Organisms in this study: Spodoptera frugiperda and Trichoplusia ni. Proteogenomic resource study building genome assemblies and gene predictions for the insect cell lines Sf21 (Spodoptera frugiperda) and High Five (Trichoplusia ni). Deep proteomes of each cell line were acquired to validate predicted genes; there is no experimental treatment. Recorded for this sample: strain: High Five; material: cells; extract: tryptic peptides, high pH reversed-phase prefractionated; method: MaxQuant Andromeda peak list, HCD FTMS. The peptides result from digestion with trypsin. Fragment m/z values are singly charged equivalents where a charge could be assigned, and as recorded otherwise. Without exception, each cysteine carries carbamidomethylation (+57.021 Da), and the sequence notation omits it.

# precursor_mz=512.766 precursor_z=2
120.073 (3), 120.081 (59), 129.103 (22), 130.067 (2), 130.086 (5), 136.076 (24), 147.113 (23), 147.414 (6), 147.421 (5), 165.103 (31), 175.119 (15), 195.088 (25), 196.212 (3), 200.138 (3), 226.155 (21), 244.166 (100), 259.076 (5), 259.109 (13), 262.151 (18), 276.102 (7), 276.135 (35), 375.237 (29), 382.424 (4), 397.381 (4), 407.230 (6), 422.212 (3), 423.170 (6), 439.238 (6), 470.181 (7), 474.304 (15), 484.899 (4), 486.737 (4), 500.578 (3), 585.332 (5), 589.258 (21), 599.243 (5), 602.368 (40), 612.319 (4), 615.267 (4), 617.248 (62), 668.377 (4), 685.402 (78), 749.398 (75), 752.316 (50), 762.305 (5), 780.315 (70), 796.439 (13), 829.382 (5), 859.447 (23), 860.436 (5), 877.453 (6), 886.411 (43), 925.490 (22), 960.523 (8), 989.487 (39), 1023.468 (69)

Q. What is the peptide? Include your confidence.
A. FQM[Oxidation]QVLSR
P(correct): 99%
Runners-up: -

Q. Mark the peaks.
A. 120.08 is F immonium; 175.12 is y1; 259.11 is b2-NH3; 262.15 is y2; 276.14 is b2; 375.24 is y3; 407.23 is y7-CH4SO++; 423.17 is b3; 439.24 is y7++; 474.30 is y4; 585.33 is y5-NH3; 602.37 is y5; 685.40 is y6-CH4SO; 749.40 is y6; 859.45 is y7-H2O; 860.44 is y7-NH3; 877.45 is y7